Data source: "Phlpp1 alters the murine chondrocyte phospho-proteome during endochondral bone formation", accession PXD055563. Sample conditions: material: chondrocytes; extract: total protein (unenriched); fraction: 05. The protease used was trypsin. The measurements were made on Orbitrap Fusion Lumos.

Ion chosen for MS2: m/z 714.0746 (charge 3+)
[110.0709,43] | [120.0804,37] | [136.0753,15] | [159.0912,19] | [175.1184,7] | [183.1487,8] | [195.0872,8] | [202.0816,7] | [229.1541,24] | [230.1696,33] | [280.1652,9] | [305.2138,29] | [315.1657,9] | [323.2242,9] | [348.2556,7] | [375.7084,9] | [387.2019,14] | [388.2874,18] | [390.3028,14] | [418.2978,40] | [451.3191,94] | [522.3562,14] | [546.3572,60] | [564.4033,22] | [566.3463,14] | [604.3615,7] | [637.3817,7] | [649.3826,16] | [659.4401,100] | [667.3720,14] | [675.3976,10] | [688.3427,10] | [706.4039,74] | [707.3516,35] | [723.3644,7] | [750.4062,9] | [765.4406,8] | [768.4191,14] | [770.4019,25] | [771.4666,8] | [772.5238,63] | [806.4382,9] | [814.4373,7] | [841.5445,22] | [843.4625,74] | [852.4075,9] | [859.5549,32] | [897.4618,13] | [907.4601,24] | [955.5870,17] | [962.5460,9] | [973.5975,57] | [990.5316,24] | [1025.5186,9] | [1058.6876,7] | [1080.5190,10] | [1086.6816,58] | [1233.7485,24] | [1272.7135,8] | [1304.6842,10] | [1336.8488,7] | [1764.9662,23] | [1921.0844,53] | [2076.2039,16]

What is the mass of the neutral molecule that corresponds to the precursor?
A neutral mass of 2139.202 Da follows from (m/z − 1.00728) × 3.

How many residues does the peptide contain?
13 residues long.

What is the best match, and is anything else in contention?
(+304.21)-LQLLSNLFHGM(+15.99)DK(+304.21)
Conf.: high

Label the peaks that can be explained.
[(110.0709, "immonium H"), (120.0804, "immonium F"), (195.0872, "internal-HG"), (202.0816, "internal-SN"), (305.2138, "cleaved tag"), (315.1657, "internal-LSN"), (390.3028, "a1+"), (418.2978, "b1+"), (451.3191, "y1+"), (546.3572, "b2+"), (566.3463, "y2+"), (649.3826, "y3-CH4SO+"), (659.4401, "b3+"), (706.4039, "y4-CH4SO+"), (770.4019, "y4+"), (772.5238, "b4+"), (841.5445, "b5-H2O+"), (843.4625, "y5-CH4SO+"), (859.5549, "b5+"), (907.4601, "y5+"), (955.5870, "b6-H2O+"), (973.5975, "b6+"), (990.5316, "y6-CH4SO+"), (1058.6876, "a7+"), (1086.6816, "b7+"), (1233.7485, "b8+"), (1304.6842, "y9-CH4SO+")]